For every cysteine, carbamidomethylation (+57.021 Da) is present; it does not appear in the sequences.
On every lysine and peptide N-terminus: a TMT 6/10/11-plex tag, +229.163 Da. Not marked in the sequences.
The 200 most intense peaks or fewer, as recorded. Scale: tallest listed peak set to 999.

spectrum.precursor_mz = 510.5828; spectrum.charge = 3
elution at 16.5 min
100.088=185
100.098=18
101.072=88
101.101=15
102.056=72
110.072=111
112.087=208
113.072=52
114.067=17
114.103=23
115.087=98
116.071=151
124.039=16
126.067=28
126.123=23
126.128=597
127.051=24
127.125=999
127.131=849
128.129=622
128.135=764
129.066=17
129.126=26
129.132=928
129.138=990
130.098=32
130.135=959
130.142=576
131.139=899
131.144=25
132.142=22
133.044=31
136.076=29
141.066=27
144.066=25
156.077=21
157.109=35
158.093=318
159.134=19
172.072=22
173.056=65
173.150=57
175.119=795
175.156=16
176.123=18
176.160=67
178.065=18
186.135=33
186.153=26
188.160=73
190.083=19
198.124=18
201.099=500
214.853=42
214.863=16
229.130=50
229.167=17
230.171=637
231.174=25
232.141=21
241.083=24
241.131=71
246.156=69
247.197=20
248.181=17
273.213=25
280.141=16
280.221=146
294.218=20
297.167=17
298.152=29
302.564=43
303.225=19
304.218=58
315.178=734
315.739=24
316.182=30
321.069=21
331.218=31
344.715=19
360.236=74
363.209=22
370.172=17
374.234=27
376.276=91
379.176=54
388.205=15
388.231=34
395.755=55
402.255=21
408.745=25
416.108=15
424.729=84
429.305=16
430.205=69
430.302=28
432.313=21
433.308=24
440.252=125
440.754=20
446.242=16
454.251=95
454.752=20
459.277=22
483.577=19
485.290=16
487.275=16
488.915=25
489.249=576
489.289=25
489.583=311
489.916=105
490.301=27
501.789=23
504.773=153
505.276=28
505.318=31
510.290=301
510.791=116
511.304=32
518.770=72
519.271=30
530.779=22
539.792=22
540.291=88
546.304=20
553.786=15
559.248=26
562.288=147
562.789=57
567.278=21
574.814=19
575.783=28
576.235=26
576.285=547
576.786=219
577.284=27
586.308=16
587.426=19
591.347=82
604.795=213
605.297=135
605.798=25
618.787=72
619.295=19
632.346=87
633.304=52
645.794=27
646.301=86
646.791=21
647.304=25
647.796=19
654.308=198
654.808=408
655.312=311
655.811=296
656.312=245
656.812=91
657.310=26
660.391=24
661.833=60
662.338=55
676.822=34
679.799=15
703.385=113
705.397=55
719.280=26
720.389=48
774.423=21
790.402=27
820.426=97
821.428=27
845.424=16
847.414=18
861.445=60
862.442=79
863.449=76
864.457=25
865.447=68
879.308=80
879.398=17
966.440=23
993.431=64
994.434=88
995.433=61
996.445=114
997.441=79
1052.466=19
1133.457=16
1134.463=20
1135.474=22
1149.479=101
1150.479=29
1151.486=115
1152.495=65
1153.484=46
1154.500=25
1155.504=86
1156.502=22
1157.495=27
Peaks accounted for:
y1: 175.119
y3: 379.176
b1: 587.426
b1^2+: 294.218
b2^2+: 374.234
b3^2+: 454.251
b4^2+: 518.770
b5^2+: 576.285
b6^2+: 604.795
y1-H2O: 157.109
y1-NH3: 158.093
y3-CH4SO: 315.178
y4-CH4SO: 430.205
y5-CH4SO: 559.248
y6-CH4SO: 719.280
y7-CH4SO: 879.308
b5-H2O^2+: 567.278
prec-CH4SO^3+: 489.249
E immonium: 102.056
R-NH3 immonium: 112.087
C(cam) immonium: 133.044
whole tag: 230.171
reporter: 126.123
reporter: 126.128
reporter: 127.125
reporter: 127.131
reporter: 128.129
reporter: 128.135
reporter: 129.126
reporter: 129.132
reporter: 129.138
reporter: 130.135
reporter: 130.142
reporter: 131.139
reporter: 131.144
reporter isotope: 132.142
y1 isotope: 176.123
whole tag isotope: 231.174
y3-CH4SO isotope: 316.182
b3^2+ isotope: 454.752
prec-CH4SO^3+ isotope: 489.583
prec-CH4SO^3+ 2nd isotope: 489.916
b4^2+ isotope: 519.271
b5^2+ isotope: 576.786
b5^2+ 2nd isotope: 577.284
b6^2+ isotope: 605.297
b6^2+ 2nd isotope: 605.798
First choice: KCCEDGM[+15.9949]R (99%)
Precursor mass error: +4.2 ppm | Intensity explained: 61% | Backbone bonds with an ion: 7 of 7

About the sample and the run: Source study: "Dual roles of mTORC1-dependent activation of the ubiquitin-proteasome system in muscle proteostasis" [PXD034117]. The sample material stems from Mus musculus. Sample conditions: material: skeletal muscle. Protein cleavage by trypsin. Spectrometer: Q Exactive HF.